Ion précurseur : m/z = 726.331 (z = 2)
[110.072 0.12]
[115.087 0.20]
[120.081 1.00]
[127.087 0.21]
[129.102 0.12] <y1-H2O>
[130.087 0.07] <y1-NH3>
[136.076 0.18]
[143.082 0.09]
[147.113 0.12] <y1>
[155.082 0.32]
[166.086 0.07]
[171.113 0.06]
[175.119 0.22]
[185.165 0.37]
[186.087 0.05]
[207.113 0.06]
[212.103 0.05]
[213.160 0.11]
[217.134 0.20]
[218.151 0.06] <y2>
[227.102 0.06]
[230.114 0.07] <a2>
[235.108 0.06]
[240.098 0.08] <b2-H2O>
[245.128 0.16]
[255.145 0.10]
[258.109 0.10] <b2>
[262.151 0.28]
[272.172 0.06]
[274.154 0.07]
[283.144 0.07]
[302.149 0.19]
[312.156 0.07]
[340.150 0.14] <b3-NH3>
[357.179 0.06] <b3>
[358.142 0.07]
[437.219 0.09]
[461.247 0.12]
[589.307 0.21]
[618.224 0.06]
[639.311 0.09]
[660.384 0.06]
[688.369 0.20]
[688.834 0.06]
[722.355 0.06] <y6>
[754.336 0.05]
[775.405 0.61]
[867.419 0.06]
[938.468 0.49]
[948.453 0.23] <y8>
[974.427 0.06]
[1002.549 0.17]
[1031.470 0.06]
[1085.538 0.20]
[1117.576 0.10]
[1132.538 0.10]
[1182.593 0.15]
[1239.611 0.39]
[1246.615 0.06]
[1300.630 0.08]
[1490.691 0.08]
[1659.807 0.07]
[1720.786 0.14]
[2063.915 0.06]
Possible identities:
#1 QEVM[Oxidation]PEMMELAK	90%
Modified residues: oxidation on M4
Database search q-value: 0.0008
Neutral mass: 1450.647 Da
Residues the ladder does not order: Q1-E2, P5-E6, M7-L10

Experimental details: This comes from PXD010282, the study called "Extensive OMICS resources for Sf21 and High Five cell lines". Species listed for the study: Spodoptera frugiperda and Trichoplusia ni. Sample details: strain: Sf21; material: cells; extract: tryptic peptides, high pH reversed-phase prefractionated; method: MaxQuant Andromeda peak list, HCD FTMS. Protease used: trypsin. Note that fragments of known charge are reported as if singly charged.